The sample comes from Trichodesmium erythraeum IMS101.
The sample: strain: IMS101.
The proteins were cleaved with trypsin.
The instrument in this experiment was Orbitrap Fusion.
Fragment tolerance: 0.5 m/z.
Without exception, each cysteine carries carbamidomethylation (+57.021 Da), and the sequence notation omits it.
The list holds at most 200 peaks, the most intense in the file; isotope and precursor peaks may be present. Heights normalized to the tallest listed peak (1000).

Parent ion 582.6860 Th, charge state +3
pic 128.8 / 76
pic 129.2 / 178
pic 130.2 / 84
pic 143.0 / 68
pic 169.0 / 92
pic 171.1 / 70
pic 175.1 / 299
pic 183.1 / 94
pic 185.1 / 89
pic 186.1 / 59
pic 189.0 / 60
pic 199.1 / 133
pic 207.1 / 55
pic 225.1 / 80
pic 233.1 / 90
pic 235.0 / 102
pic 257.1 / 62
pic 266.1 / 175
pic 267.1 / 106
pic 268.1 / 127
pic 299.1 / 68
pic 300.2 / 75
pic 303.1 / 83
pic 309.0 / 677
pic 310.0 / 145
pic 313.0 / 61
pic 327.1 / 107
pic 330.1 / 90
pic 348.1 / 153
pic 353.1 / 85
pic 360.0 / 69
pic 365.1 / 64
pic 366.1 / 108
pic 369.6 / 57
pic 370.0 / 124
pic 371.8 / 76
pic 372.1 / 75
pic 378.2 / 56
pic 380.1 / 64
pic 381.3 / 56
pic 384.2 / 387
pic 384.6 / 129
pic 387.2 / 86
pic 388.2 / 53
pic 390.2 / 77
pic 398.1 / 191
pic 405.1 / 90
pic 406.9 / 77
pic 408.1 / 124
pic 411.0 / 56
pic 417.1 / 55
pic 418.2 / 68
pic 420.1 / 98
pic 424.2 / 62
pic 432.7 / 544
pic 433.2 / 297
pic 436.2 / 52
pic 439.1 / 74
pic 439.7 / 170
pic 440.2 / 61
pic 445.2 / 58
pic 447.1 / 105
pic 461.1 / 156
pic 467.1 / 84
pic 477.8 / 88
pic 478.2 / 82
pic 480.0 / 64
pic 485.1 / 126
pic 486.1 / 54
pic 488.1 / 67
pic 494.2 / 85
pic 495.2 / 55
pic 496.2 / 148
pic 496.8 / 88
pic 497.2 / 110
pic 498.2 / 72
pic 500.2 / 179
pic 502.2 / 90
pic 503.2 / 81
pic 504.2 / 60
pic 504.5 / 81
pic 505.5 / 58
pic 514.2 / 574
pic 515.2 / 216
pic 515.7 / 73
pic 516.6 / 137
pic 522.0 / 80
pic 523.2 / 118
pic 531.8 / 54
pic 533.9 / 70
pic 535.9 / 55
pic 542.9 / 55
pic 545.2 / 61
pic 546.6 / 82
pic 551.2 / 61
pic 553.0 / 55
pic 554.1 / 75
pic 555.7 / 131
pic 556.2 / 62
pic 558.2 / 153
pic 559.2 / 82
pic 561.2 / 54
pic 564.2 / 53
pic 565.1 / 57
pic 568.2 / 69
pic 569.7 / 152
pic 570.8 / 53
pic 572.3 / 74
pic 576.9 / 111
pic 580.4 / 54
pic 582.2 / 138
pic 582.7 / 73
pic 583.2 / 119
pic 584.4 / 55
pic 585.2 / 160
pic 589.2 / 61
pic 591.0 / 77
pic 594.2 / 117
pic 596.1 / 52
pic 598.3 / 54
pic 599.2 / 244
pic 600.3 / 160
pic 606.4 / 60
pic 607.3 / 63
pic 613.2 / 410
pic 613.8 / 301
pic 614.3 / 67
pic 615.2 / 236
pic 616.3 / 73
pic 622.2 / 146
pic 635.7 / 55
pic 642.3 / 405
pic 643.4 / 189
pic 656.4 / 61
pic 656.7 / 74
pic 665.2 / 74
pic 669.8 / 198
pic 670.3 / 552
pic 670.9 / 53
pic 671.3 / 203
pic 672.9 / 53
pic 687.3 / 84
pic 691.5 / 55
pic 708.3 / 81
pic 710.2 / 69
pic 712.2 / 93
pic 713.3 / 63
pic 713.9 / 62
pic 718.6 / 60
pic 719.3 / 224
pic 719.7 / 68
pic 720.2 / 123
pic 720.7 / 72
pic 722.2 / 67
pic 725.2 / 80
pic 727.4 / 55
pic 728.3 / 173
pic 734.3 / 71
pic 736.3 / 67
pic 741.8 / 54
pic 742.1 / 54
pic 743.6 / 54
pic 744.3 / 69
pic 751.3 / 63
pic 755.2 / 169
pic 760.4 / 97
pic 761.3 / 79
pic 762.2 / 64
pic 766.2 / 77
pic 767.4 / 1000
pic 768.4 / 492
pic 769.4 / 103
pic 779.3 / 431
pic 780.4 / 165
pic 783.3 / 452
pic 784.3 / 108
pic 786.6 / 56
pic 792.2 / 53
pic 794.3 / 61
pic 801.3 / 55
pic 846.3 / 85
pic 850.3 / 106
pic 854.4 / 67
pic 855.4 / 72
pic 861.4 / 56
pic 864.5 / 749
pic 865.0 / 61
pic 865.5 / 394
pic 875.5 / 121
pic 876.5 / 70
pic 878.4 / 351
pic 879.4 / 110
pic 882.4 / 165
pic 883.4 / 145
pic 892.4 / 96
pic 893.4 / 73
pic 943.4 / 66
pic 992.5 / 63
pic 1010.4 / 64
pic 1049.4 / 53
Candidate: FIHSQGIVPPAVLLVR
Chance of being right: 99%
PTMs: none | Chemical formula: C83H136N22O19 | Mass error: +0.5 ppm | Bond coverage: 10 of 15 | From protein: DUF3155 domain-containing protein (Tery_3913, Q10XS9) | Location: 41-56 | Taxon: Trichodesmium erythraeum | Neutral mass: 1745.036 Da | Stretches of unproven order: F1-H3, G6-I7, P10-A11, L14-V15
Identified fragments: 767.4 -> y7 | 864.5 -> y8 | 670.3 -> y6 or b6 | 432.7 -> y8^2 | 768.4 -> y7 iso1 | 783.3 -> b7 | 613.2 -> b5 | 642.3 -> a6 | 384.2 -> y7^2 | 175.1 -> y1 | 599.2 -> y5 | 398.1 -> b3 | 500.2 -> y4 | 882.4 -> b8 | 485.1 -> b4 | 784.3 -> b7 iso1 | 387.2 -> y3 | 467.1 -> b4-H2O | 486.1 -> b4 iso1